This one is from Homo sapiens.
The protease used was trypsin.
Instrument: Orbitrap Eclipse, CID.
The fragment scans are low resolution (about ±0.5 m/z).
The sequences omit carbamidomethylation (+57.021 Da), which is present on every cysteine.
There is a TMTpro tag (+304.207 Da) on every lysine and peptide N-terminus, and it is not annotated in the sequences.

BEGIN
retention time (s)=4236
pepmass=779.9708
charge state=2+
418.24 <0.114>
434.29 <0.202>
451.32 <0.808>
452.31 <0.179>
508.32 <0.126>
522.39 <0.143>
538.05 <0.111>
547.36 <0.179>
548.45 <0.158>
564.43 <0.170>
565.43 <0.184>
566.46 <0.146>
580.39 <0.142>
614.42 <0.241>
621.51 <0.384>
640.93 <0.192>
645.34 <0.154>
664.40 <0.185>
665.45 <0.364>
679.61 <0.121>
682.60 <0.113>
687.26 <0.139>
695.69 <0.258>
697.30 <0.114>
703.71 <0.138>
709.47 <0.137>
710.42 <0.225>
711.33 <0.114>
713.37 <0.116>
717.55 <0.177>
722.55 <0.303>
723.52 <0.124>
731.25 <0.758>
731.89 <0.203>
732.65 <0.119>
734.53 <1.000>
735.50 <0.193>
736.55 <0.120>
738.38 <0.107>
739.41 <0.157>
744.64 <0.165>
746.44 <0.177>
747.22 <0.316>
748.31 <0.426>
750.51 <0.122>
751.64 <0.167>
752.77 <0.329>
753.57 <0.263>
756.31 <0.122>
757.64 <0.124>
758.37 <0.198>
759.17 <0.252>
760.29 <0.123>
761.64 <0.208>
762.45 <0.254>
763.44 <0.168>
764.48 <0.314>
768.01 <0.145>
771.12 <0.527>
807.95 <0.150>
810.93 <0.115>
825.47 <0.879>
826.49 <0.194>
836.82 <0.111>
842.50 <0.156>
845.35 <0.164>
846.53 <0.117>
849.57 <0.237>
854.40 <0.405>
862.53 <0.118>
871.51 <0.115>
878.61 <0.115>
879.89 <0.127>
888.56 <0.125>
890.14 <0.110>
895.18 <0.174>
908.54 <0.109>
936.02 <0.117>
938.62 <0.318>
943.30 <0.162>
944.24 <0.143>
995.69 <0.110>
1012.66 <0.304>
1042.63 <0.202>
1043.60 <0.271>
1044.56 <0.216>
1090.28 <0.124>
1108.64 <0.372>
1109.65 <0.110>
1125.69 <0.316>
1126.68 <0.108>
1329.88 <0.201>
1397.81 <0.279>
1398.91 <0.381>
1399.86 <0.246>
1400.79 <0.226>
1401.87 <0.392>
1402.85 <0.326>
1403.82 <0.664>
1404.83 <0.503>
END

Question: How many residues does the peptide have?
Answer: Number of residues: 8.

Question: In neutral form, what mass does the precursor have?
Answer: Using (m/z − 1.00728) × 2, the mass is 1557.927 Da.

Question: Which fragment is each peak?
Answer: [(451.32, "y1 +K"), (564.43, "y2 +L"), (621.51, "y3 +G"), (734.53, "y4 +L"), (849.57, "y5 +D"), (1012.66, "y6 +Y"), (1125.69, "y7 +L"), (434.29, "b1 +E"), (547.36, "b2 +L"), (710.42, "b3 +Y"), (825.47, "b4 +D"), (938.62, "b5 +L"), (1108.64, "b7 +GL"), (717.55, "y4-NH3"), (771.12, "prec-H2O^2"), (452.31, "y1 13C"), (711.33, "b3 13C"), (735.50, "y4 13C"), (826.49, "b4 13C"), (1109.65, "b7 13C"), (1126.68, "y7 13C")]

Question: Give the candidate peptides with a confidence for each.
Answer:
  ELYDLGLK (confidence 0.99)

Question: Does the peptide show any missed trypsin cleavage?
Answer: No, none.

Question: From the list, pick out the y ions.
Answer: y1, y2, y3, y4, y5, y6 and y7.